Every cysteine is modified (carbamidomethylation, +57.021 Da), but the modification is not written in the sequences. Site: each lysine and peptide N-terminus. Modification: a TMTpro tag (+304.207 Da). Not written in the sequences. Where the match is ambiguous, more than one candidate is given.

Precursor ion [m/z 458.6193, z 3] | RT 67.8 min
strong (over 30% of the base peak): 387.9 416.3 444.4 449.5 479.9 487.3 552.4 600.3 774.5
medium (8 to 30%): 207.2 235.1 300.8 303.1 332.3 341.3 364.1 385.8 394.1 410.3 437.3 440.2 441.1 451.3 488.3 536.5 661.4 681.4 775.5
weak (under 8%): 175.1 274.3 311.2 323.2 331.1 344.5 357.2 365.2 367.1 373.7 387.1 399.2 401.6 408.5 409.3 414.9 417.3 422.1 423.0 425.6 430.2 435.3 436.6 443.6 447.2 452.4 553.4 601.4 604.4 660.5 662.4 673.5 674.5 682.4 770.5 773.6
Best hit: DLAGIIAIQR
Match probability: 99%
Modified residues: only the fixed ones
Molecular formula: C55[13C]7H109N15[15N]2O17
Monoisotopic mass: 1372.8363 Da
Error: -0.2 ppm
Explained intensity: 54%
Bond coverage: 7 of 9
Order not fixed by the main ion series: D1-A3
Peak assignments:
175.1 y1
303.1 y2
416.3 y3
487.3 y4
300.8 y5++
357.2 y6++
770.5 y7
385.8 y7++
604.4 b3
661.4 b4
774.5 b5
387.9 b5++
444.4 b6++
479.9 b7++
536.5 b8++
399.2 y3-NH3
600.3 b9++ or y5
417.3 y3 isotope
488.3 y4 isotope
662.4 b4 isotope
775.5 b5 isotope

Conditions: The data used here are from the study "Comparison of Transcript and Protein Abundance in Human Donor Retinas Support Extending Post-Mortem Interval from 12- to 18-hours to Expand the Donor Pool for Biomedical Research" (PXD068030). The biological source of the sample is Homo sapiens. Recorded for this sample: material: retina (macular punch inferior to fovea); mixed in multiplex: post-mortem interval 12 h and 18 h, 7 donors; fraction: high pH fraction 29% acetonitrile. Peptides were produced with trypsin as the protease. The mass spectrometer used was Orbitrap Eclipse, with CID as the fragmentation method. Low-resolution MS/MS; allow 0.5 m/z on fragment masses.